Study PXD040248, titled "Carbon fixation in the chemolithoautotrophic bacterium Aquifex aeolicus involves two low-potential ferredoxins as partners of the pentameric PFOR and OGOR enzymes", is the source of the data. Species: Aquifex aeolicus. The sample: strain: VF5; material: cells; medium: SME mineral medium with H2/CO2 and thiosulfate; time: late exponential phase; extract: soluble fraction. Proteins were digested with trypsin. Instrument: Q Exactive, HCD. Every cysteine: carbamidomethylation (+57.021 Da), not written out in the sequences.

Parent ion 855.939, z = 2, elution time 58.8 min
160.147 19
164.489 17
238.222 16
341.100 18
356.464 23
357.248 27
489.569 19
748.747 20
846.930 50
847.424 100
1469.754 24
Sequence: QLEEYNKGTQYPIK
Estimated confidence: 0.60
Observed mass: 1709.863 Da
What each peak is: [(357.248, "y3"), (1469.754, "y12"), (846.930, "prec-H2O^2+"), (847.424, "prec-NH3^2+")]